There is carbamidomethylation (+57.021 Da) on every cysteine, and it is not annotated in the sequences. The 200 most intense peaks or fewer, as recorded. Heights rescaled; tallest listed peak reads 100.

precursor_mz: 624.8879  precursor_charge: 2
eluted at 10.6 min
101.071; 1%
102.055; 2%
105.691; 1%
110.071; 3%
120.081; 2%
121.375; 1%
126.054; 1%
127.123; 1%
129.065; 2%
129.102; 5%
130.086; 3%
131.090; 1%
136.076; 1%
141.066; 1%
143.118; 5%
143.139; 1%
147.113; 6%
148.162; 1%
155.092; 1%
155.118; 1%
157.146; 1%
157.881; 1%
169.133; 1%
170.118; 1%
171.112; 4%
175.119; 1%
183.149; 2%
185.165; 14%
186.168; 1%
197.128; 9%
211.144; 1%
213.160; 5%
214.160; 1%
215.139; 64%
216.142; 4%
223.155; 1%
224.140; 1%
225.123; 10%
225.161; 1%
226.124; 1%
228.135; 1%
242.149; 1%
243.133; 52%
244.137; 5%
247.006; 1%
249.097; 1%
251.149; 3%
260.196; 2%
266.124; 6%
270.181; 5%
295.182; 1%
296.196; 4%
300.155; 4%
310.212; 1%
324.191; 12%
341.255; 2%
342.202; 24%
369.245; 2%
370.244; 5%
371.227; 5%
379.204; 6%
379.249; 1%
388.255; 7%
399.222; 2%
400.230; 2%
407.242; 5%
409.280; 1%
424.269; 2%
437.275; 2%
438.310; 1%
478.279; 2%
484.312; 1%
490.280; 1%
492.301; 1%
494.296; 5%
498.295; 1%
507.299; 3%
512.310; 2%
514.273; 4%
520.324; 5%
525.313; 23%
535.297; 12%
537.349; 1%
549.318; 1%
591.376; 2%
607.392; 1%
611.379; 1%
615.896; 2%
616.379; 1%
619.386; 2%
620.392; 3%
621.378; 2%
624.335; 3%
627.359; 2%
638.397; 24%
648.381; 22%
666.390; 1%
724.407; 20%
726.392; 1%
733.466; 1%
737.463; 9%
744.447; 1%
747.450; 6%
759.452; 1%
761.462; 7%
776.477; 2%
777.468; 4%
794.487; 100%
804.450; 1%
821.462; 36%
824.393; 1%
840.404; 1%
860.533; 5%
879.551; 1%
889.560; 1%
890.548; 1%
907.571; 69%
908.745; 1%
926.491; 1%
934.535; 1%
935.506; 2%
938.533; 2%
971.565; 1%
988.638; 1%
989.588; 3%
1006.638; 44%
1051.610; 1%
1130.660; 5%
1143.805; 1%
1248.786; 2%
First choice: EIVIGVLHQLK
Assignment confidence: 99%
Mods: none; Theoretical neutral mass: 1247.7602 Da; Precursor error: +0.9 ppm; Share of listed intensity explained: 71%; Cleavages seen: 9 of 10
What each peak is: Q immonium at 101.071 | a1 at 102.055 | H immonium at 110.071 | y1-H2O at 129.102 | y1-NH3 at 130.086 | y1-NH3 isotope at 131.090 | int IG-CO at 143.118 | y1 at 147.113 | int IG at 171.112 | int IV-CO at 185.165 | int IV-CO isotope at 186.168 | int IV at 213.160 | a2 at 215.139 | a2 isotope at 216.142 | int LH-CO at 223.155 | b2-H2O at 225.123 | b2-H2O isotope at 226.124 | int QL at 242.149 | b2 at 243.133 | b2 isotope at 244.137 | int LH at 251.149 | y2 at 260.196 | int HQ at 266.124 | int VIG at 270.181 | b3-H2O at 324.191 | b3 at 342.202 | y3-H2O at 370.244 | y3-NH3 at 371.227 | y3 at 388.255 | int GVLH at 407.242 | b4-H2O at 437.275 | int VLHQ at 478.279 | a5 at 484.312 | b5-H2O at 494.296 | b5 at 512.310 | y4 at 525.313 | b6 at 611.379 | precursor-NH3++ at 616.379 | y5 at 638.397 | y6 at 737.463 | y7-NH3 at 777.468 | y7 at 794.487 | y8-NH3 at 890.548 | y8 at 907.571 | b9-H2O at 971.565 | y9 at 1006.638

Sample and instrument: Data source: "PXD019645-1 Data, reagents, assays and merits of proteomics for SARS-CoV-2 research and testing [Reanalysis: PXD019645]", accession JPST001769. The data also served to build spectral libraries for DIA and PRM assays of SARS-CoV-2 proteins. Digestion was done with trypsin. Recorded on Orbitrap Fusion Lumos.